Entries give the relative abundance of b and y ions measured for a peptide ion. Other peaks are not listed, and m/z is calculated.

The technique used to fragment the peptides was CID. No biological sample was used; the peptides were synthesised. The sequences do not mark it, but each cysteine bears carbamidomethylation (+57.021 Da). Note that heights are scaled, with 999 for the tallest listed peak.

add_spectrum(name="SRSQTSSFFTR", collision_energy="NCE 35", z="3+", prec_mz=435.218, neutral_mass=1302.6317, peaks={423.235: (999, "y3"), 657.336: (100, "y5"), 570.303: (80, "y4"), 324.159: (70, "b6(2+)"), 285.655: (60, "y4(2+)"), 329.171: (50, "y5(2+)"), 367.675: (40, "b7(2+)"), 276.167: (30, "y2"), 280.643: (30, "b5(2+)"), 441.209: (30, "b8(2+)"), 647.311: (30, "b6"), 372.687: (20, "y6(2+)"), 514.743: (20, "b9(2+)"), 560.279: (20, "b5"), 734.343: (20, "b7"), 744.367: (20, "y6"), 565.267: (10, "b10(2+)")})

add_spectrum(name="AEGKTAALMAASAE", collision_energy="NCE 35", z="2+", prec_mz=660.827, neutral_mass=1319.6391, peaks={579.244: (999, "y6"), 742.409: (999, "b8"), 873.450: (856, "b9"), 1015.524: (628, "b11"), 560.787: (542, "y12(2+)"), 944.487: (514, "b10"), 448.204: (457, "y5"), 629.325: (428, "b7"), 551.782: (371, "b12(2+)"), 1102.556: (371, "b12"), 508.266: (342, "b11(2+)"), 587.300: (342, "b13(2+)"), 625.308: (314, "y13(2+)"), 692.328: (285, "y7"), 306.130: (200, "y3"), 377.167: (200, "y4"), 558.288: (200, "b6"), 386.203: (171, "b4"), 472.747: (171, "b10(2+)"), 219.098: (143, "y2"), 763.365: (143, "y8"), 258.108: (114, "b3"), 1173.593: (114, "b13"), 487.251: (86, "b5"), 532.276: (86, "y11(2+)"), 201.087: (57, "b2"), 437.229: (57, "b9(2+)"), 834.403: (57, "y9"), 935.450: (57, "y10"), 1120.567: (57, "y12"), 315.166: (29, "b7(2+)"), 371.708: (29, "b8(2+)")})

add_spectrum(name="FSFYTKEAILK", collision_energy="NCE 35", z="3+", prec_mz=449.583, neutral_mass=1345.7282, peaks={556.821: (999, "y9(2+)"), 600.819: (799, "b10(2+)"), 483.287: (200, "y8(2+)"), 235.108: (140, "b2"), 573.361: (60, "y5"), 401.755: (50, "y7(2+)"), 260.197: (30, "y2"), 802.503: (30, "y7"), 147.113: (20, "y1"), 351.231: (20, "y6(2+)"), 373.281: (20, "y3"), 544.277: (20, "b9(2+)"), 701.456: (10, "y6"), 1087.546: (10, "b9")})

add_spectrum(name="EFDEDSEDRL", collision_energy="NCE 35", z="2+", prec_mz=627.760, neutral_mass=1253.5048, peaks={619.305: (999, "y5"), 563.238: (569, "y9(2+)"), 562.212: (380, "b9(2+)"), 734.332: (280, "y6"), 403.230: (270, "y3"), 532.273: (260, "y4"), 489.704: (150, "y8(2+)"), 367.669: (130, "y6(2+)"), 288.203: (120, "y2"), 978.401: (60, "y8"), 277.118: (50, "b2"), 863.374: (50, "y7"), 392.145: (40, "b3"), 310.156: (20, "y5(2+)"), 521.188: (20, "b4")})

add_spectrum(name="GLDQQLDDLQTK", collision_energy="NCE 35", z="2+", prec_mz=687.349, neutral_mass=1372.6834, peaks={832.441: (999, "y7"), 719.357: (929, "y6"), 602.296: (480, "y10(2+)"), 960.500: (440, "y8"), 655.341: (420, "b6"), 1126.537: (340, "b10"), 542.257: (320, "b5"), 604.330: (310, "y5"), 998.479: (300, "b9"), 376.219: (240, "y3"), 544.783: (240, "y9(2+)"), 248.160: (180, "y2"), 489.303: (180, "y4"), 770.368: (180, "b7"), 885.395: (160, "b8"), 1227.585: (160, "b11"), 414.198: (100, "b4"), 1203.585: (100, "y10"), 286.140: (90, "b3"), 1088.558: (80, "y9"), 658.838: (60, "y11(2+)"), 360.182: (30, "y6(2+)"), 416.724: (10, "y7(2+)"), 480.753: (10, "y8(2+)")})

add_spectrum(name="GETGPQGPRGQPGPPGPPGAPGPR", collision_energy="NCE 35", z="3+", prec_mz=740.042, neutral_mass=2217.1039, peaks={500.272: (999, "y11(2+)"), 577.309: (929, "y13(2+)"), 1065.507: (440, "b11"), 824.937: (370, "y18(2+)"), 902.484: (370, "y10"), 658.821: (310, "b14(2+)"), 1219.581: (190, "b13"), 796.426: (170, "y17(2+)"), 937.449: (170, "b10"), 748.410: (150, "y8"), 610.294: (120, "b13(2+)"), 651.357: (120, "y7"), 999.537: (100, "y11"), 374.709: (90, "y8(2+)"), 966.003: (90, "y21(2+)"), 1153.611: (80, "y13"), 805.432: (70, "y9"), 896.940: (70, "b20(2+)"), 426.246: (60, "y4"), 707.347: (60, "b15(2+)"), 1016.527: (50, "y22(2+)"), 528.783: (40, "y12(2+)"), 533.257: (40, "b11(2+)"), 570.252: (40, "b6"), 581.784: (40, "b12(2+)"), 641.339: (40, "y14(2+)"), 880.427: (40, "b9"), 888.966: (40, "y19(2+)"), 1056.558: (40, "y12"), 451.746: (30, "y10(2+)"), 497.283: (20, "y5"), 554.305: (20, "y6"), 627.273: (20, "b7"), 669.849: (20, "y15(2+)"), 784.384: (20, "b17(2+)"), 403.219: (10, "y9(2+)")})

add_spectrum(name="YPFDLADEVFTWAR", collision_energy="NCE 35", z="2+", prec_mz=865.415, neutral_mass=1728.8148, peaks={1094.526: (999, "y9"), 1023.489: (859, "y8"), 680.352: (609, "y5"), 908.462: (450, "y7"), 779.420: (380, "y6"), 1207.611: (360, "y10"), 1322.638: (330, "y11"), 783.883: (300, "y13(2+)"), 533.283: (290, "y4"), 822.367: (290, "b7"), 1469.706: (280, "y12"), 523.219: (240, "b4"), 707.340: (190, "b6"), 636.303: (150, "b5"), 432.235: (130, "y3"), 1050.478: (110, "b9"), 1197.546: (90, "b10"), 408.192: (60, "b3"), 951.409: (60, "b8"), 735.357: (50, "y12(2+)"), 261.123: (30, "b2"), 661.822: (30, "y11(2+)"), 246.156: (20, "y2"), 604.309: (20, "y10(2+)"), 1298.594: (20, "b11"), 1484.673: (20, "b12"), 547.767: (10, "y9(2+)")})

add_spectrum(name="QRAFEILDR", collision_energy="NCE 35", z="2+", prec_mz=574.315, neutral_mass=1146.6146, peaks={973.510: (999, "b8"), 516.314: (480, "y4"), 863.462: (370, "y7"), 175.119: (340, "y1"), 632.315: (340, "b5"), 858.483: (170, "b7"), 745.399: (140, "b6"), 792.425: (120, "y6"), 403.230: (110, "y3"), 645.357: (80, "y5"), 285.167: (70, "b2"), 510.285: (60, "y8(2+)"), 503.272: (50, "b4"), 290.146: (40, "y2"), 356.204: (20, "b3"), 487.259: (20, "b8(2+)")})

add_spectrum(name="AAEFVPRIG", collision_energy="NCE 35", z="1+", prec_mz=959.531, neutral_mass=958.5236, peaks={688.414: (999, "y6"), 771.415: (380, "b7"), 884.499: (230, "b8"), 442.277: (170, "y4"), 419.193: (60, "b4"), 518.261: (60, "b5"), 541.346: (50, "y5"), 817.457: (40, "y7"), 888.494: (20, "y8")})

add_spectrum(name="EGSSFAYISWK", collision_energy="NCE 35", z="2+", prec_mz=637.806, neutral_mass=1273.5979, peaks={767.409: (999, "y6"), 420.224: (829, "y3"), 696.372: (769, "y5"), 533.308: (609, "y4"), 914.477: (260, "y7"), 333.192: (130, "y2"), 855.388: (90, "b8"), 1001.509: (90, "y8"), 508.204: (60, "b5"), 544.774: (60, "y9(2+)"), 579.241: (50, "b6"), 742.304: (40, "b7"), 1088.541: (40, "y9"), 274.103: (30, "b3"), 501.258: (30, "y8(2+)"), 573.285: (30, "y10(2+)"), 942.420: (30, "b9"), 361.135: (20, "b4"), 1128.500: (20, "b10")})